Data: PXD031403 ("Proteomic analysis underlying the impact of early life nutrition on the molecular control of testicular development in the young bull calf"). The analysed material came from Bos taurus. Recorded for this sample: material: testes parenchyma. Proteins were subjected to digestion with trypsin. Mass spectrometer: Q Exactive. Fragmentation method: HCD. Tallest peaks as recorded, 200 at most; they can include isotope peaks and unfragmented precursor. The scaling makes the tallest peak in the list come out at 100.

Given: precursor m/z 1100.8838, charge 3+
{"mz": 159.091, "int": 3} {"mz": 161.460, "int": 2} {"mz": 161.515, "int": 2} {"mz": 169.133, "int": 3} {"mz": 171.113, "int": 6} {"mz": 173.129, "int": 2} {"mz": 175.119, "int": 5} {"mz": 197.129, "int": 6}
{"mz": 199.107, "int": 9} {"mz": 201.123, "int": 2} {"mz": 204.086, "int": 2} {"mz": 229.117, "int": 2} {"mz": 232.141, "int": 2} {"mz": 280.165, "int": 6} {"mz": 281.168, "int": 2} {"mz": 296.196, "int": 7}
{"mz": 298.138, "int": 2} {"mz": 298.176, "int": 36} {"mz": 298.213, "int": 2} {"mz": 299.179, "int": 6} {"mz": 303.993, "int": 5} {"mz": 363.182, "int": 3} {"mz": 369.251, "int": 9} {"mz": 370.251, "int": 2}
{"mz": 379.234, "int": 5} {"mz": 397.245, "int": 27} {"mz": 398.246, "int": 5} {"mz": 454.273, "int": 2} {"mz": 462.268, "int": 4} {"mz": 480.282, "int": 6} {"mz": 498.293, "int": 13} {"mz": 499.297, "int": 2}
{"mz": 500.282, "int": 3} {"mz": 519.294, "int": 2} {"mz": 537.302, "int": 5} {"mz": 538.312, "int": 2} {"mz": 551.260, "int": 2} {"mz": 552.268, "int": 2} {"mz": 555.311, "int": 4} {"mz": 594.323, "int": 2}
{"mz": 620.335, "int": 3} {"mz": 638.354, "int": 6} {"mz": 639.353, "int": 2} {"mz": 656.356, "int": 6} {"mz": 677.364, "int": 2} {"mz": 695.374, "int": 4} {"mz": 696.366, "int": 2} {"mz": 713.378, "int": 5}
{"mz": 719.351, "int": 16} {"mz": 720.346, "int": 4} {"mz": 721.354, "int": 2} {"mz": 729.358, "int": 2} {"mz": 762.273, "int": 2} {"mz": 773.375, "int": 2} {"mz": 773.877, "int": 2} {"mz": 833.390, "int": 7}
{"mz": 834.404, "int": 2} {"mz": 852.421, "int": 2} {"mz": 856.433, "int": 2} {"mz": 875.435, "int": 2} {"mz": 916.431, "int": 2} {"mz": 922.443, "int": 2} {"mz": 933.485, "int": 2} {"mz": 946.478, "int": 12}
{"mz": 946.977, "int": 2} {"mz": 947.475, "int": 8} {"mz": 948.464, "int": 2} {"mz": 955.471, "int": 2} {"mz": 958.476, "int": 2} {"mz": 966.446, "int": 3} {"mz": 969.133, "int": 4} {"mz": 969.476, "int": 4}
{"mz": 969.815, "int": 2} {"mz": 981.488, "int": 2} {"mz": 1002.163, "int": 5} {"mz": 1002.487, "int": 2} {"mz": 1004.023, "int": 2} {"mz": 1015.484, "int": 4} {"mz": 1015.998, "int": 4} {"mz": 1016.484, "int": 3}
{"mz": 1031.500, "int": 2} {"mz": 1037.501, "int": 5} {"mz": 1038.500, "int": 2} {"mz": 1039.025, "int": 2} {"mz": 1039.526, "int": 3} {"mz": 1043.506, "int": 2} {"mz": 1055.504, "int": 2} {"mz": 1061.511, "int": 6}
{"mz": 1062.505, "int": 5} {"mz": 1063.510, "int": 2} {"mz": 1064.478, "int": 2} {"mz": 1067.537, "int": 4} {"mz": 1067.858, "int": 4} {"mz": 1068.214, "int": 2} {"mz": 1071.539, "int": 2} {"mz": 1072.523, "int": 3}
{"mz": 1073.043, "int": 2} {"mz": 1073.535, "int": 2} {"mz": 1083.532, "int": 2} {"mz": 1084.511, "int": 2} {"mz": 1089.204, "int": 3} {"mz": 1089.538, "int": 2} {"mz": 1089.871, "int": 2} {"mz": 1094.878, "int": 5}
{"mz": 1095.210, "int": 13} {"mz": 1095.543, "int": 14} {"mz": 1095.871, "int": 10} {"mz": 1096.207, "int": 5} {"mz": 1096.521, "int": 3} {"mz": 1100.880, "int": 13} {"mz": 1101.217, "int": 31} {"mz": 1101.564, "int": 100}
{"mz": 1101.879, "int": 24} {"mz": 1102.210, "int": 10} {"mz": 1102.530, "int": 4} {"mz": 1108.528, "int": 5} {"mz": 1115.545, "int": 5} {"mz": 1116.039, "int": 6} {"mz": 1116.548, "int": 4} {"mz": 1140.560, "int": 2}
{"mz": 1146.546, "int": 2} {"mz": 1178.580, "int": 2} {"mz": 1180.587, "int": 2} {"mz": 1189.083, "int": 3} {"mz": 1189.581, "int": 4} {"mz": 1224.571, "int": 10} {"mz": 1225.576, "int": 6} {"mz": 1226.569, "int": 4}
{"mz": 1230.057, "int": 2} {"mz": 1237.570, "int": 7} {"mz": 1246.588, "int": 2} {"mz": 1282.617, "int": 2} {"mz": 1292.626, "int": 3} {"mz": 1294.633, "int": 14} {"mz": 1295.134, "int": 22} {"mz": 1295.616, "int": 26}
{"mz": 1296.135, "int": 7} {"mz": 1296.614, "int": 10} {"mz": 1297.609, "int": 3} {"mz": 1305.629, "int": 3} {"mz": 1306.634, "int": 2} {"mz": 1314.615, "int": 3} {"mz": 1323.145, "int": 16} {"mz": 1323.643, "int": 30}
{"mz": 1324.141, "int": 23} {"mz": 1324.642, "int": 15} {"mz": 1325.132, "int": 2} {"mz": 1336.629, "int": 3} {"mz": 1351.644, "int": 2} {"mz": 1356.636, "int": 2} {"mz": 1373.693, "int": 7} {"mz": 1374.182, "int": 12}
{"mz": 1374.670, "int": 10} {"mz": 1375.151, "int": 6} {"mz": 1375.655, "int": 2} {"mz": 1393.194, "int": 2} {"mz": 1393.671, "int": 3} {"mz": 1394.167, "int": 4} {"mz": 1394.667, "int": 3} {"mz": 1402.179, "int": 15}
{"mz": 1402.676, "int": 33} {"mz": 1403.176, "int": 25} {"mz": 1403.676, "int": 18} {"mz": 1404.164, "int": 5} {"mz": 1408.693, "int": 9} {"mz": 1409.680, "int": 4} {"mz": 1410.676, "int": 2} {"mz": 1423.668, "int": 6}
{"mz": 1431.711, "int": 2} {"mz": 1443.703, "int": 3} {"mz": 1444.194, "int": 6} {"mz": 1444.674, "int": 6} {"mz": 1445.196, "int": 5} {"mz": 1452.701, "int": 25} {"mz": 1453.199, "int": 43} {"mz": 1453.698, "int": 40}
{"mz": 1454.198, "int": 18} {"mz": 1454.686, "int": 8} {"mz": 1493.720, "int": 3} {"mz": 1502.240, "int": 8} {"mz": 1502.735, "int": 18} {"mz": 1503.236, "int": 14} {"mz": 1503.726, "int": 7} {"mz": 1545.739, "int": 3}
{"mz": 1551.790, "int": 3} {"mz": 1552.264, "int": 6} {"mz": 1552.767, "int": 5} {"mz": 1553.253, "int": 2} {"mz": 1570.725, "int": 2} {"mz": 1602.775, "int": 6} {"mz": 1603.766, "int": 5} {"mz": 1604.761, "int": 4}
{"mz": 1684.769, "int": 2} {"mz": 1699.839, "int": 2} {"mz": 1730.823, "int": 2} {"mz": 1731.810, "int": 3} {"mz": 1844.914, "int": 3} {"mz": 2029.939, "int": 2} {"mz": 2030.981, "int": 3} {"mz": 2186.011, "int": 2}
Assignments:
1453.199 y28^2 M+1
1453.698 y28^2 M+2
298.176 b3
1402.676 y27^2 M+1
1101.217 parent^3 M+1
1323.643 y25^2 M+1
397.245 b4
1295.616 y12
1403.176 y27^2 M+2
1452.701 y28^2
1324.141 y25^2 M+2
1295.134 y24^2 M+1
1403.676 y27^2 M+3
1502.735 y29^2 M+1
1454.198 y28^2 M+3
719.351 y7
1323.145 y25^2
1402.179 y27^2
1324.642 y25^2 M+3
1095.543 parent-NH3^3 M+1
1294.633 y24^2
1503.236 y29^2 M+2
1095.210 parent-NH3^3
1100.880 parent^3
498.293 b5
946.478 y9
1296.614 y12 M+1
1224.571 y11
1095.871 parent-NH3^3 M+2
199.107 b2
369.251 a4
1408.693 y13
947.475 y9 M+1
1502.240 y29^2
1237.570 y23-NH3^2
296.196 PVV internal
1503.726 y29^2 M+3
833.390 y8
638.354 b7-H2O
1061.511 y10
480.282 b5-H2O
1602.775 y15
1444.194 y28-H2O^2 M+1
656.356 b7
197.129 PV internal
171.113 a2
299.179 b3 M+1
280.165 b3-H2O
1116.039 y21^2 M+1
1225.576 y11 M+1
175.119 y1
398.246 b4 M+1
1115.545 y21^2
1603.766 y15 M+1
713.378 b8
537.302 b6-H2O
1094.878 parent-H2O^3
1096.207 parent-NH3^3 M+3
379.234 b4-H2O
695.374 b8-H2O
1189.581 y22^2 M+1
1394.167 y27-NH3^2 M+1
555.311 b6
1226.569 y11 M+2
1116.548 y21^2 M+2
1604.761 y15 M+2
1015.484 y19^2
169.133 PV-CO internal
1545.739 y14
1393.671 y27-NH3^2
1443.703 y28-H2O^2
1394.667 y27-NH3^2 M+2
1189.083 y22^2
1551.790 y30^2
1314.615 y25-NH3^2
1493.720 y29-NH3^2
363.182 y3
1039.526 b21^2 M+1
1297.609 y12 M+2
1730.823 y16
551.260 y5
922.443 y17^2
201.123 VT internal
1393.194 y27-H2O^2
1043.506 y10-H2O
773.375 y14^2
639.353 b7-H2O M+1
1039.025 b21^2
773.877 y14^2 M+1
1180.587 y22-NH3^2
499.297 b5 M+1
1071.539 b11
552.268 y5 M+1
281.168 b3-H2O M+1
1140.560 b12-H2O
370.251 a4 M+1
229.117 DL internal
173.129 VT-CO internal
Peptide call: TPVVTGTGPNFSLGELQGHLAYDLNPASTGMR, probability 0.99
Chemical formula: C144H226N40O47S
Calculated mass: 3299.6245 Da
Precursor error: +1.5 ppm
Explained intensity: 67%
Taxon: Bos taurus
Precursor neutral mass: 3299.630 Da
Order taken from the database: T1-P2, P9-N10, S12-L13, G14-E15, P26-A27, S28-T29, G30-M31